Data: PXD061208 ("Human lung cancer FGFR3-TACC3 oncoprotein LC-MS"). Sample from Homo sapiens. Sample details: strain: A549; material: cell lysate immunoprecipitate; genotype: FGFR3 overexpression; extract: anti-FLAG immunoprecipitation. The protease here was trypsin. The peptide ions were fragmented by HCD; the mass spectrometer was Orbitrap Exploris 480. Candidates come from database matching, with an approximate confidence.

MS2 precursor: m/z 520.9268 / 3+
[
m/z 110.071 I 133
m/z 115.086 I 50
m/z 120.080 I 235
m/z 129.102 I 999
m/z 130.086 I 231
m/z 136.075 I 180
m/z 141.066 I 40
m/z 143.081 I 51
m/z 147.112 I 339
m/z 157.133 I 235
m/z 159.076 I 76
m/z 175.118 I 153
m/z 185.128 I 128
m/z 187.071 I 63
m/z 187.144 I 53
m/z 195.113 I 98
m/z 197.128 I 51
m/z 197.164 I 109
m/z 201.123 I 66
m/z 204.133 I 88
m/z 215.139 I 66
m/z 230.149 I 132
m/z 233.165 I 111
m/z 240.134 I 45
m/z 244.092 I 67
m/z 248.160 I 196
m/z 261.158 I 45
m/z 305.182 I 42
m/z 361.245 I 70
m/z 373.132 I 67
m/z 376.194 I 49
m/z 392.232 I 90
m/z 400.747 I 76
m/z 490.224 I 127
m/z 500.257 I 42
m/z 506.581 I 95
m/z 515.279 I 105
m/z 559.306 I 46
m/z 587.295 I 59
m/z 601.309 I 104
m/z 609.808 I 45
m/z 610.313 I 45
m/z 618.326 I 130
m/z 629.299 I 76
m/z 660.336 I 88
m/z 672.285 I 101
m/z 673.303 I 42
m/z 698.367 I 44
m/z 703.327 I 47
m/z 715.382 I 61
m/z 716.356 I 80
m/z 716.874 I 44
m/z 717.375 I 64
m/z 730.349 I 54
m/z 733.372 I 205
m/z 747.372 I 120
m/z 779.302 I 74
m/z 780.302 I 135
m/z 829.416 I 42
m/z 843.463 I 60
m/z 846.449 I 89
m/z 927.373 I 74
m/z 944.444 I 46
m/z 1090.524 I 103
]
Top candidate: ALAAAGYD[-18.0106]VEKNNSR [0.35]; alternatively anything else [0.65]
Interpreted peaks: 175.118 is y1, 376.194 is y3, 747.372 is y6, 846.449 is y7, 185.128 is b2, 618.326 is b7, 601.309 is y5-NH3, 730.349 is y6-NH3, 829.416 is y7-NH3, 157.133 is a2, 136.075 is imm Y